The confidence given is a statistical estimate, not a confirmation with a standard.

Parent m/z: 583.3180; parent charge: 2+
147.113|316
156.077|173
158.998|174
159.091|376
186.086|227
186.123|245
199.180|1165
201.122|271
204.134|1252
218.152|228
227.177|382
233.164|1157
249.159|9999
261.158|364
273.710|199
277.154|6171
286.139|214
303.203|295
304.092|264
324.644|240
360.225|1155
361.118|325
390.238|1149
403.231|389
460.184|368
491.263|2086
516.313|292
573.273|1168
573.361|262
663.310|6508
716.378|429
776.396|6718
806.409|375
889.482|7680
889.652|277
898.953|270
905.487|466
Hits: {"YIIIGDMGVGK": 0.99}
Monoisotopic mass: 1164.6213 Da; Precursor error: +0.1 ppm; Matched intensity: 86%; Taxon: Homo sapiens; Precursor neutral mass: 1164.621 Da
Peak labels: 147.113: y1, 186.123: y2-H2O, 199.180: internal-II-CO, 204.134: y2, 227.177: internal-II, 249.159: a2, 277.154: b2, 286.139: internal-IGD, 303.203: y3, 360.225: y4, 361.118: internal-GDMG, 390.238: b3, 491.263: y5, 663.310: y7, 776.396: y8, 806.409: b7, 889.482: y9

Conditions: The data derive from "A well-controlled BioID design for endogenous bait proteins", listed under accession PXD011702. Taxonomy: Homo sapiens. Digestion of the proteins employed trypsin. Data were collected on Q Exactive. Charge deconvolution was applied to those fragments whose charge was readable.